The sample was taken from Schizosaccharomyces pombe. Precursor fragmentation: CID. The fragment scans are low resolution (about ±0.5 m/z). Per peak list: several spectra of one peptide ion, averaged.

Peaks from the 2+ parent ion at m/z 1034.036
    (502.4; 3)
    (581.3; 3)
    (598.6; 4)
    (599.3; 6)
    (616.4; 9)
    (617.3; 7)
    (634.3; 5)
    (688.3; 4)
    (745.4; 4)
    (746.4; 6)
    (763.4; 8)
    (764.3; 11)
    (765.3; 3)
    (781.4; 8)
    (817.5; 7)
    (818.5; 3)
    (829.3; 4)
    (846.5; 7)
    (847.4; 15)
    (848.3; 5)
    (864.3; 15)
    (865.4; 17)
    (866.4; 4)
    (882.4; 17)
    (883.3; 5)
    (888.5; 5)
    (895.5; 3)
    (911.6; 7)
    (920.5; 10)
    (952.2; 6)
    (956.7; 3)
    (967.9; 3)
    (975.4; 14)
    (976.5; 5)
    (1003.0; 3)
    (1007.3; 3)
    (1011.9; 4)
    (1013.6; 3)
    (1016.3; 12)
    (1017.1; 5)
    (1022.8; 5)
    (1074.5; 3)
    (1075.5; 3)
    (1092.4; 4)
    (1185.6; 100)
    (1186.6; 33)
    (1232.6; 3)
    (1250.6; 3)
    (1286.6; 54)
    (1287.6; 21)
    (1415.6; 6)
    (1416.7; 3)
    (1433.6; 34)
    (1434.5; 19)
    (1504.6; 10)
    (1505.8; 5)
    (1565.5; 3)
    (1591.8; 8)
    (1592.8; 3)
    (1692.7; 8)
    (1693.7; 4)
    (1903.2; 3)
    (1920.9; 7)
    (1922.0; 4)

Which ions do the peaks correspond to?
502.4 [y4], 688.3 [y6 +AD], 817.5 [y7 +E], 888.5 [y8 +A], 975.4 [y9 +S], 1185.6 [y11 +PI], 1286.6 [y12 +T], 1433.6 [y13 +F], 1504.6 [y14 +A], 1591.8 [y15 +S], 1692.7 [y16 +T], 847.4 [y16^2], 920.5 [y17^2 +F], 634.3 [b6], 781.4 [b7 +F], 882.4 [b8 +T], 1092.4 [b10 +PI], 1250.6 [b12 +SA], 1920.9 [b18], 599.3 [y5-H2O], 1415.6 [y13-H2O], 616.4 [b6-H2O], 763.4 [b7-H2O], 764.3 [b7-NH3], 864.3 [b8-H2O], 865.4 [b8-NH3], 1074.5 [b10-H2O], 1232.6 [b12-H2O], 765.3 [b7-NH3 isotope], 818.5 [y7 isotope], 866.4 [b8-NH3 isotope], 883.3 [b8 isotope], 976.5 [y9 isotope], 1186.6 [y11 isotope], 1287.6 [y12 isotope], 1434.5 [y13 isotope], 1592.8 [y15 isotope], 1693.7 [y16 isotope], 1922.0 [b18 isotope]

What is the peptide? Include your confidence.
NLFTSAFTPISAEADELIK (99%)